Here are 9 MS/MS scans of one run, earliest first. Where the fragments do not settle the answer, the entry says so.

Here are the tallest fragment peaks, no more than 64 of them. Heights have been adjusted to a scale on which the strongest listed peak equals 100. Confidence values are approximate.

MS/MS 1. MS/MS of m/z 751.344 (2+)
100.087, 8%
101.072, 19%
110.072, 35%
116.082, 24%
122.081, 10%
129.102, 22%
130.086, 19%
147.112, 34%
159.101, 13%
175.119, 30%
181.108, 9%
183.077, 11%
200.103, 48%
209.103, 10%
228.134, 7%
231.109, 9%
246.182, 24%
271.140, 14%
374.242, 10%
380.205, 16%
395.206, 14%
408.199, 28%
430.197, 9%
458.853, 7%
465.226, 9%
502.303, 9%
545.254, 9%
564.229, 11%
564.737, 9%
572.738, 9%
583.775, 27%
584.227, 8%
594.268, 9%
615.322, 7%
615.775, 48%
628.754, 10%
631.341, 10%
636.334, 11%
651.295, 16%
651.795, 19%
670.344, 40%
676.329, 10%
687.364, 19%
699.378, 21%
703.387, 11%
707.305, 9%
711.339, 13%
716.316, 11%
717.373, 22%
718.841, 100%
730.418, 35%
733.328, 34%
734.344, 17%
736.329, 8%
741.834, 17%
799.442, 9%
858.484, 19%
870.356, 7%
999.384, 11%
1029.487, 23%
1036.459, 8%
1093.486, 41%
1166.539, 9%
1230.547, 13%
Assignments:
* 101.07 = imm. Q
* 110.07 = imm. H
* 129.10 = y1-H2O
* 130.09 = y1-NH3
* 147.11 = y1
* 183.08 = b2-NH3
* 200.10 = b2
* 246.18 = y2
* 271.14 = b3
* 374.24 = y3
* 380.21 = a4
* 408.20 = b4
* 465.23 = b5
* 502.30 = y4
* 564.23 = b10^2
* 583.78 = y10-CH4SO^2
* 594.27 = b6
* 615.78 = y10^2
* 631.34 = y5
* 651.30 = y11^2
* 651.80 = y11^2 M+1
* 718.84 = parent-CH4SO^2
* 741.83 = parent-H2O^2
* 870.36 = b8
* 999.38 = b9
* 1029.49 = y9-CH4SO
* 1036.46 = y8
* 1093.49 = y9
* 1230.55 = y10
Suggested sequence: AQAHGEM[+15.9949]EEQQVK selected as M+1, probability 0.99
Calculated mass: 1499.6675 Da
Explained intensity: 57%
Bonds covered: 10 of 12
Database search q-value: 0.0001
Protein's organism: Marchantia polymorpha
Order taken from the database: A1-Q2, M7-E8

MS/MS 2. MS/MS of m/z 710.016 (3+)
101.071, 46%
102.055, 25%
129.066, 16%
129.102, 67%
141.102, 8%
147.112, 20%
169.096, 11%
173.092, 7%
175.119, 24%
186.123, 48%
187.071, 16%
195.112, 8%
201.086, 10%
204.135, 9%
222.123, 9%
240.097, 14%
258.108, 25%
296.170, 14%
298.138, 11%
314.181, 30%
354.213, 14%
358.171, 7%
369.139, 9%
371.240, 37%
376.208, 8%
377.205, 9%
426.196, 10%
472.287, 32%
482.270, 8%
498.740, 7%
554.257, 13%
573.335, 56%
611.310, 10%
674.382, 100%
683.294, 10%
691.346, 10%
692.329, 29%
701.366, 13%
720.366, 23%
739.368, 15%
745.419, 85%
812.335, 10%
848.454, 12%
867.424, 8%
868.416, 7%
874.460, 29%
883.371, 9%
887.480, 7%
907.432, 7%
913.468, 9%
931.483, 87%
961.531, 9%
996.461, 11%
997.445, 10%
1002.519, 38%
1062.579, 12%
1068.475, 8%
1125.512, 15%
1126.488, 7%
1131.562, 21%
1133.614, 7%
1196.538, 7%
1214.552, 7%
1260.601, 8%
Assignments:
* 101.07 = imm. Q
* 102.06 = imm. E
* 129.07 = int. AG
* 169.10 = b2-NH3
* 173.09 = int. AT
* 175.12 = y1
* 186.12 = b2
* 187.07 = int. GE
* 201.09 = int. AE
* 240.10 = int. EQ-H2O
* 258.11 = int. EQ
* 296.17 = b3-H2O
* 298.14 = int. PAE
* 314.18 = b3
* 354.21 = y3-NH3
* 371.24 = y3
* 426.20 = int. QPAE
* 472.29 = y4
* 482.27 = b5
* 498.74 = b9^2
* 554.26 = b10-H2O^2
* 573.34 = y5
* 611.31 = b6
* 674.38 = y6
* 683.29 = b13-NH3^2
* 739.37 = b7
* 745.42 = y7
* 867.42 = b8
* 874.46 = y8
* 907.43 = y17^2
* 913.47 = y9-H2O
* 931.48 = y9
* 1002.52 = y10
* 1125.51 = b10
* 1131.56 = y11
* 1260.60 = y12
Suggested sequence: GKQPAEQQEEAGEATTTPVR selected as M+1, probability 0.99
Calculated mass: 2126.0240 Da
Explained intensity: 72%
Bonds covered: 16 of 19
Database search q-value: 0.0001
Order taken from the database: G1-K2, P4-A5, P18-V19

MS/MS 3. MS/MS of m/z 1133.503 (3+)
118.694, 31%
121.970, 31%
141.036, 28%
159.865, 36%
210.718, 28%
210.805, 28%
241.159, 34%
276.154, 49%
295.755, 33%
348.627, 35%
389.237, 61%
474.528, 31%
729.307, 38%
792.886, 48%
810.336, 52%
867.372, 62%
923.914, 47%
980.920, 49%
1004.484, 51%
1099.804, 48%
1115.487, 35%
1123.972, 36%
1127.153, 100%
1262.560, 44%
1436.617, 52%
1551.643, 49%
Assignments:
* 276.15 = y2
* 389.24 = y3
* 810.34 = b17^2
* 980.92 = b20^2
* 1004.48 = y10
* 1099.80 = y33^3
* 1123.97 = b23-NH3^2
* 1127.15 = parent-NH3^3
* 1262.56 = y12
* 1436.62 = y14
* 1551.64 = y15
Suggested sequence: VGGGSSSNGNKN[+0.9840]GHSDYLLDSSEEGGDEASVIEK selected as M+2, probability 0.25; or VGGGSSSN[+0.9840]GNKNGHSDYLLDSSEEGGDEASVIEK selected as M+2, probability 0.25; or VGGGSSSNGN[+0.9840]KNGHSDYLLDSSEEGGDEASVIEK selected as M+2, probability 0.05

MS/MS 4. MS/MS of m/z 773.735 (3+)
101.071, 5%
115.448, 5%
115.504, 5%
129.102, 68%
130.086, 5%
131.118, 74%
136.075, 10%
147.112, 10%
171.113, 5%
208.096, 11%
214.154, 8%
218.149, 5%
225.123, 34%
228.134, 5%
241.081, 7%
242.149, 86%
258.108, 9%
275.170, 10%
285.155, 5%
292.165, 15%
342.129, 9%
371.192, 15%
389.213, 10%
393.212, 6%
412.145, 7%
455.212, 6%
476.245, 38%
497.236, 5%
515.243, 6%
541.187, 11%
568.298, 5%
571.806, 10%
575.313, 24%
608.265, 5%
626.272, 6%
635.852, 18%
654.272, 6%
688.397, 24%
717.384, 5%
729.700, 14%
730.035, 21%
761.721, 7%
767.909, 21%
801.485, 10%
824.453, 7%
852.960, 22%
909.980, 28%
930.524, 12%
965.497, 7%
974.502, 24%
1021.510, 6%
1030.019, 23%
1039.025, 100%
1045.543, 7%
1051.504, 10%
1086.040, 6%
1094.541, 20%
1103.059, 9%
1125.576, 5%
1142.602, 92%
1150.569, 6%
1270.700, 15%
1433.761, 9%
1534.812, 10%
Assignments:
* 101.07 = imm. Q
* 129.10 = y1-H2O
* 130.09 = y1-NH3
* 136.08 = imm. Y
* 147.11 = y1
* 171.11 = int. GL
* 214.15 = a2
* 218.15 = y2
* 225.12 = b2-NH3
* 242.15 = b2
* 258.11 = int. QE
* 275.17 = y3
* 285.16 = int. NGL
* 292.17 = int. YK
* 342.13 = int. PDE
* 371.19 = b3
* 389.21 = y4
* 393.21 = int. TYK
* 455.21 = int. PDEI
* 476.25 = y5
* 568.30 = int. PDEIL
* 571.81 = y11^2
* 575.31 = y6
* 635.85 = y12^2
* 654.27 = b6-NH3
* 688.40 = y7
* 717.38 = y13^2
* 767.91 = y14^2
* 801.49 = y8
* 824.45 = y15^2
* 852.96 = y16^2
* 909.98 = y17^2
* 930.52 = y9
* 965.50 = b17^2
* 974.50 = y18^2
* 1030.02 = y19-H2O^2
* 1039.03 = y19^2
* 1045.54 = y10
* 1094.54 = y20-NH3^2
* 1103.06 = y20^2
* 1125.58 = y11-NH3
* 1142.60 = y11
* 1270.70 = y12
* 1433.76 = y13
* 1534.81 = y14
Suggested sequence: LQEENGLTYKPDEILVSNGAK selected as M+1, probability 0.99
Calculated mass: 2317.1802 Da
Explained intensity: 80%
Bonds covered: 20 of 20
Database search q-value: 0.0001
Order taken from the database: none

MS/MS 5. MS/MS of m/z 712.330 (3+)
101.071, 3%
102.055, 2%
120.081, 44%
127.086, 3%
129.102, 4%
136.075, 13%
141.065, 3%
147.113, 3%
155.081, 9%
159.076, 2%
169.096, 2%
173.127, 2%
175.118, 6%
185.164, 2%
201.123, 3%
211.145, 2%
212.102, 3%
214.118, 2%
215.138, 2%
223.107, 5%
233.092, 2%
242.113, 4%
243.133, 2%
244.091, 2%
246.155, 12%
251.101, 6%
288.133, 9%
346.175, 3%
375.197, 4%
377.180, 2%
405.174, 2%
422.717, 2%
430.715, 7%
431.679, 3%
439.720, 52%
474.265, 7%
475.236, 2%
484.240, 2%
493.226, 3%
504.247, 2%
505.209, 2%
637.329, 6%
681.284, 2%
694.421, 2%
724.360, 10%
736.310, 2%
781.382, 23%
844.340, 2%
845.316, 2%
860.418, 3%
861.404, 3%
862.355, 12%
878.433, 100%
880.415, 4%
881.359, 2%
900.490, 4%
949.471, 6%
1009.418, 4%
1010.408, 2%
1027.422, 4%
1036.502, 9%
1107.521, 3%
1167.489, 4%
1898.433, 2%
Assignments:
* 101.07 = imm. Q
* 102.06 = imm. E
* 120.08 = imm. F
* 127.09 = int. PG-CO
* 136.08 = imm. Y
* 141.07 = int. AS-H2O
* 155.08 = int. PG
* 159.08 = int. AS
* 169.10 = int. AP
* 173.13 = int. SL-CO
* 175.12 = y1
* 201.12 = int. SL
* 215.14 = int. LE-CO
* 223.11 = a2
* 233.09 = b2-H2O
* 242.11 = int. PGS
* 243.13 = int. LE
* 244.09 = int. DQ
* 246.16 = y2
* 251.10 = b2
* 346.18 = b3-H2O
* 375.20 = y3
* 377.18 = int. FASA
* 405.17 = int. PGSY
* 430.72 = y8-H2O^2
* 439.72 = y8^2
* 474.27 = y4
* 475.24 = y9^2
* 493.23 = b4
* 637.33 = y5
* 724.36 = y6
* 736.31 = b6
* 781.38 = y7
* 860.42 = y8-H2O
* 861.40 = y8-NH3
* 862.36 = b8-H2O
* 878.43 = y8
* 949.47 = y9
* 1009.42 = b9-H2O
* 1010.41 = b9-NH3
* 1036.50 = y10
* 1167.49 = b11-H2O
Suggested sequence: YSLEDQGSFASAPGSYVEAR selected as M+1, probability 0.99
Calculated mass: 2132.9651 Da
Explained intensity: 86%
Bonds covered: 13 of 19
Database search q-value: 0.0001
Protein's organism: Marchantia polymorpha
Order taken from the database: Y1-S2, L3-E4, D5-Q6, G7-A10

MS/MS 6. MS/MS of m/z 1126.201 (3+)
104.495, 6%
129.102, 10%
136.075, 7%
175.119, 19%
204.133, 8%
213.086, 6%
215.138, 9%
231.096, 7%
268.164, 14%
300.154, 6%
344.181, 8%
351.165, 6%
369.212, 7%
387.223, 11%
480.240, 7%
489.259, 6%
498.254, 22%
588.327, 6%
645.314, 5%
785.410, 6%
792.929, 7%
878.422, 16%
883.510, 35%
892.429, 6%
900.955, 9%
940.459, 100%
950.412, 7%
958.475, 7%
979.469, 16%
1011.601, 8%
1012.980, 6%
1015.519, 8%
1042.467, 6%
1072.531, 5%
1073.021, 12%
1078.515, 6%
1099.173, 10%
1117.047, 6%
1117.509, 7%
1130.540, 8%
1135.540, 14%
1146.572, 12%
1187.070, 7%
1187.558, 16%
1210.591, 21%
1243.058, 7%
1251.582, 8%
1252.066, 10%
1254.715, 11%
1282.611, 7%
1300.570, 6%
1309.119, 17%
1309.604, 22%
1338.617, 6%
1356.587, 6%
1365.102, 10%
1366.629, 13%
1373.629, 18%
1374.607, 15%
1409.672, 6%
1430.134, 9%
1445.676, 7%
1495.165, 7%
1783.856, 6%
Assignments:
* 175.12 = y1
* 268.16 = b3-H2O
* 344.18 = int. ITE
* 369.21 = b4-H2O
* 387.22 = b4
* 489.26 = y3
* 498.25 = b5-H2O
* 588.33 = y4
* 792.93 = y14^2
* 883.51 = y7
* 900.96 = y16^2
* 958.48 = y17^2
* 1011.60 = y8
* 1072.53 = y19^2
* 1187.07 = y21^2
* 1243.06 = y22-NH3^2
* 1251.58 = y22^2
* 1254.72 = y11
* 1300.57 = y23-NH3^2
* 1309.12 = y23^2
* 1365.10 = y24-NH3^2
* 1373.63 = y24^2
Suggested sequence: ATITEIEDENDDLDTDNTDGSVKPVVVQWR selected as M+2, probability 0.98
Calculated mass: 3373.5798 Da
Explained intensity: 35%
Bonds covered: 15 of 29
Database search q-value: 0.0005
Order taken from the database: A1-T4, E5-I6, N10-D11, D12-L13, T15-D16, N17-D19, G20-V22, P24-V26, Q28-W29

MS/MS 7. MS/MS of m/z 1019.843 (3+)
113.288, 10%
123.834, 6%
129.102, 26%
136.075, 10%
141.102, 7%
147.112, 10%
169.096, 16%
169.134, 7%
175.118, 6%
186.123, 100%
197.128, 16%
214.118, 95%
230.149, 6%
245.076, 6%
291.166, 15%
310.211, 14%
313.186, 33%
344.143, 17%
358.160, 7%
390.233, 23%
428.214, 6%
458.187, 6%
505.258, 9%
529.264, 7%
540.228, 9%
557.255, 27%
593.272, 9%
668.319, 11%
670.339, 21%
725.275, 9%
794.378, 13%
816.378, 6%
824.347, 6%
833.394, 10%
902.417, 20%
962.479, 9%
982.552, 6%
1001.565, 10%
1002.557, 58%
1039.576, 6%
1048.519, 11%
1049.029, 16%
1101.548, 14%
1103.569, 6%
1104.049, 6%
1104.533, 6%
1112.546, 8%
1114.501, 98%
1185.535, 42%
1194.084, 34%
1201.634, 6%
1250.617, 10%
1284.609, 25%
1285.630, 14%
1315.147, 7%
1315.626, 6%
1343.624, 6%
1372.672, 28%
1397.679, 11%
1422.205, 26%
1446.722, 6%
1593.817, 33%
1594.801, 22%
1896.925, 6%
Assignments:
* 129.10 = y1-H2O
* 136.08 = imm. Y
* 141.10 = int. AP-CO
* 147.11 = y1
* 169.10 = int. AP
* 169.13 = int. PV-CO
* 186.12 = a2
* 197.13 = int. PV
* 214.12 = b2
* 230.15 = int. TK
* 245.08 = int. DE
* 291.17 = y3
* 310.21 = int. PVI
* 313.19 = b3
* 344.14 = int. VDE
* 358.16 = int. DEI
* 390.23 = y4
* 428.21 = b4
* 505.26 = y5
* 540.23 = b5-NH3
* 557.26 = b5
* 593.27 = y11^2
* 668.32 = y6
* 670.34 = b6
* 725.28 = int. PDSFYD
* 816.38 = b7-NH3
* 833.39 = b7
* 902.42 = y8
* 1048.52 = y20^2
* 1049.03 = y20^2 M+1
* 1103.57 = y21-H2O^2
* 1104.05 = y21-NH3^2
* 1112.55 = y21^2
* 1114.50 = y10
* 1185.54 = y11
* 1194.08 = y22^2
* 1250.62 = y23^2
* 1284.61 = y12
* 1315.15 = y24^2
* 1372.67 = y25^2
* 1397.68 = y13
* 1422.21 = y26^2
* 1446.72 = b27-H2O^2
* 1593.82 = y15
Suggested sequence: NVVDEIYQGDTTKPVIVAPDSFYDVGSK selected as M+1, probability 0.99
Calculated mass: 3055.5026 Da
Explained intensity: 80%
Bonds covered: 18 of 27
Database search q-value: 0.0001
Protein's organism: Marchantia polymorpha
Order taken from the database: N1-V2, G9-K13, P14-V15, P19-D20, S21-F22, G26-S27

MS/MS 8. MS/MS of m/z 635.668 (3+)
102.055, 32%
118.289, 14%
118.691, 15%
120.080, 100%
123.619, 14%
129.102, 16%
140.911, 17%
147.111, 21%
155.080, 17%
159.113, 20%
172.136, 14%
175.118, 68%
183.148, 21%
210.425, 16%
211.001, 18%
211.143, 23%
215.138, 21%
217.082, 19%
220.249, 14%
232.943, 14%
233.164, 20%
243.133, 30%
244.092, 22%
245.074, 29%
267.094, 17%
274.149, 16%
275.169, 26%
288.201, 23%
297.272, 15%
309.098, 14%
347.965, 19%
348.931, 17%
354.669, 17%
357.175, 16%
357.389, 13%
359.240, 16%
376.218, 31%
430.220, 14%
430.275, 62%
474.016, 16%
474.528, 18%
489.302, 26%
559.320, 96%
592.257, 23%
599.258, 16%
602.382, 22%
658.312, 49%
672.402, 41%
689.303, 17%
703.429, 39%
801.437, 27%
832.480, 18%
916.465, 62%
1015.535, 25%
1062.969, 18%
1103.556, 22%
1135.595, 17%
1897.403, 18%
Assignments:
* 102.06 = imm. E
* 120.08 = imm. F
* 175.12 = y1
* 233.16 = a2
* 288.20 = y2
* 359.24 = y3
* 430.28 = y4
* 559.32 = y5
* 592.26 = b5
* 672.40 = y6
* 689.30 = b6
* 801.44 = y7
* 916.47 = y8
* 1015.54 = y9
Suggested sequence: FLSDEPISVDELEAAIR selected as M+1, probability 0.90
Calculated mass: 1902.9575 Da
Explained intensity: 41%
Bonds covered: 11 of 16
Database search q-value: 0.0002
Order taken from the database: F1-E5, I7-S8

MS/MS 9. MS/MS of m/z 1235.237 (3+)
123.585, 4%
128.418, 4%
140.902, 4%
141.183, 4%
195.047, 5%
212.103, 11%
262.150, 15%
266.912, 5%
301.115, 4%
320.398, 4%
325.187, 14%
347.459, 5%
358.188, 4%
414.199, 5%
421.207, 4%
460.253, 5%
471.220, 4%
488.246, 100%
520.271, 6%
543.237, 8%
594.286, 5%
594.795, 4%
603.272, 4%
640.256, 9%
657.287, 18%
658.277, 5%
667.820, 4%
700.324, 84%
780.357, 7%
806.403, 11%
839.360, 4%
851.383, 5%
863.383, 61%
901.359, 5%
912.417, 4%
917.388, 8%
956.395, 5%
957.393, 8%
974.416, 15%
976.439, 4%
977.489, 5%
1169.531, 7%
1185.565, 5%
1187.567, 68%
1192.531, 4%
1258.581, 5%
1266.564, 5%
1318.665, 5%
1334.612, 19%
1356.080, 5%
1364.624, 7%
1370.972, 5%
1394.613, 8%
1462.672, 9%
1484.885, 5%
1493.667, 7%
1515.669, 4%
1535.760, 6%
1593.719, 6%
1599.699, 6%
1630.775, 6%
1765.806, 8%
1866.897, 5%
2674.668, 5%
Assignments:
* 212.10 = int. NP
* 262.15 = y2
* 325.19 = int. PNI
* 414.20 = b4
* 421.21 = int. PPPE
* 471.22 = y4-NH3
* 488.25 = y4
* 520.27 = int. PPPEV
* 543.24 = b5
* 594.29 = y10^2
* 603.27 = y5
* 640.26 = b6-NH3
* 657.29 = b6
* 667.82 = y11^2
* 700.32 = y6
* 863.38 = y7
* 917.39 = b8
* 956.40 = b9-H2O
* 957.39 = b9-NH3
* 974.42 = b9
* 1169.53 = y10-H2O
* 1187.57 = y10
* 1258.58 = y22-H2O^2
* 1334.61 = y11
* 1364.62 = y24^2
* 1394.61 = b13
* 1462.67 = y12
* 1493.67 = b14
* 1593.72 = y13
Suggested sequence: LDANENPYGPPPEVMEALGNMQFPNIYPDPESR selected as M+2, probability 0.98
Calculated mass: 3700.6814 Da
Explained intensity: 75%
Bonds covered: 16 of 32
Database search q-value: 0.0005
Order taken from the database: L1-N4, P7-Y8, P10-E13, M15-N20, P24-I26, P30-E31, S32-R33

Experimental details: Derived from Marchantia polymorpha. Experimental condition: run type: fraction series; material: thallus with rhizoids; pooled conditions: Tak-1, Tak-2, Mpfer-1, Mpmri-1; extract: strong cation exchange fractionation; fraction: SCX fraction 6. Digestion was done with trypsin. The peptide ions were fragmented by HCD; the mass spectrometer was Q Exactive Plus.